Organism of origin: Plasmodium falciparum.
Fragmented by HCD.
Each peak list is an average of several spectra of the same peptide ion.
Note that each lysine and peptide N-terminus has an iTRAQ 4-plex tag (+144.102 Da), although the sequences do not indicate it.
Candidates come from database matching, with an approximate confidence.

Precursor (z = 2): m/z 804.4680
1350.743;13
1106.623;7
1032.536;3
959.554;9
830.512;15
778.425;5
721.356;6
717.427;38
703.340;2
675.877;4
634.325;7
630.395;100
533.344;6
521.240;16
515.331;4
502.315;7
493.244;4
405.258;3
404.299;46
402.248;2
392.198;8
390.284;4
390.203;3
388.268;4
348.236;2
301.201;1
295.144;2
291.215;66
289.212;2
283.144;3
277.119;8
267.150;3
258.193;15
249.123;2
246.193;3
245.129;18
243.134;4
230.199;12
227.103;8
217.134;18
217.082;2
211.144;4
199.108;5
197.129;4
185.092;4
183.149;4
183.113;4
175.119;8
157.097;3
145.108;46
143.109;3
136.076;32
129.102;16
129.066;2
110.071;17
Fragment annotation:
291.215,y1 +K
404.299,y2 +L
533.344,y3 +E
630.395,y4 +P
717.427,y5 +S
830.512,y6 +L
959.554,y7 +E
1106.623,y8 +F
1350.743,y10 +PF
675.877,y10++
258.193,b1 +I
502.315,b3 +PF
778.425,b5 +FE
515.331,y3-H2O
230.199,a1
157.097,int SP-CO
185.092,int SP
199.108,int PE-CO
217.134,int PF-CO
227.103,int PE
243.134,int EL
245.129,int PF
249.123,int FE-CO
267.150,int FF-CO
277.119,int FE
295.144,int FF
390.203,int FEL
392.198,int PFF
521.240,int PFFE
634.325,int PFFEL
721.356,int PFFELS
145.108,tag ion
Sequence: IPFFELSPELK
Certainty: 0.99
Alternatives: none in contention
Mods: only the fixed ones | Formula: C73[13C]6H122N14[15N]2O19 | Share of listed intensity explained: 80% | Residues whose order the peaks leave open: P2-F3